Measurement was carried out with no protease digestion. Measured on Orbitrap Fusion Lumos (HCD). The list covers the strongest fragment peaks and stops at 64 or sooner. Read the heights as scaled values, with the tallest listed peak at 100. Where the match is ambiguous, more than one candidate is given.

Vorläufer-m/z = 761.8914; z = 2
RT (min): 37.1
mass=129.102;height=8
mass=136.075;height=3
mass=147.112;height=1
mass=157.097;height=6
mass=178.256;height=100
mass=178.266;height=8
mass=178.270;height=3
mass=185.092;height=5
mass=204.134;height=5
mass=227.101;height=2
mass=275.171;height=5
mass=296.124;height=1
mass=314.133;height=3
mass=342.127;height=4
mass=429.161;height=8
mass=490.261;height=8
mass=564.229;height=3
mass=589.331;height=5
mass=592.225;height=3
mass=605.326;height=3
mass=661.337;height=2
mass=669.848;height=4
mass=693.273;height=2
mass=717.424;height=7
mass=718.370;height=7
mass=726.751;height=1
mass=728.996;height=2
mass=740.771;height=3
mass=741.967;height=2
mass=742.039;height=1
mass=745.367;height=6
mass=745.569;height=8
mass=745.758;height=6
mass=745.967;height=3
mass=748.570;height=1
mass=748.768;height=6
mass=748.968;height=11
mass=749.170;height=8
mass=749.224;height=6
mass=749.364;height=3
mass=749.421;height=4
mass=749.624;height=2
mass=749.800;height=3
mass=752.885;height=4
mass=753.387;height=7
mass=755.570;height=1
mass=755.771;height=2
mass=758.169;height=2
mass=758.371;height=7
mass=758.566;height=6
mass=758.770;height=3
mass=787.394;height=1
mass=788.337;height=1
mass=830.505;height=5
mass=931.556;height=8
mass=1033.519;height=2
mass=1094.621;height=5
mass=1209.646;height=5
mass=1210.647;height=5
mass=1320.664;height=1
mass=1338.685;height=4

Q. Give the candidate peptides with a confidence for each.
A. SPEDYTLKVSQAGK
Probability correct: 99%

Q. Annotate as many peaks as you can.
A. 429.161 -> b4, 931.556 -> y9, 490.261 -> y5, 129.102 -> y1-H2O, 753.387 -> precursor-H2O(2+)+i, 718.370 -> y13(2+), 717.424 -> y7, 157.097 -> a2, 589.331 -> y6, 830.505 -> y8, 1210.647 -> y11+i, 1094.621 -> y10, 204.134 -> y2, 185.092 -> b2, 1209.646 -> y11, 275.171 -> y3, 342.127 -> internal-PED, 752.885 -> precursor-H2O(2+), 669.848 -> y12(2+), 1338.685 -> y12, 564.229 -> a5, 314.133 -> b3, 605.326 -> y11(2+), 592.225 -> b5, 136.075 -> imm(Y), 661.337 -> y12-NH3(2+), 693.273 -> b6, 1033.519 -> b9, 147.112 -> y1, 788.337 -> b7-H2O, 296.124 -> b3-H2O

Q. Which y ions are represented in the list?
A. y1, y2, y3, y5, y6, y7, y8, y9, y10, y11, y12 and y13.

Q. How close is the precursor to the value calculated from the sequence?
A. The calculated m/z comes out at 761.8910, for an error of +0.5 ppm.

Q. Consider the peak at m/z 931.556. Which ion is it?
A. m/z 931.556: y9, the last 9 residues (TLKVSQAGK), charge 1+.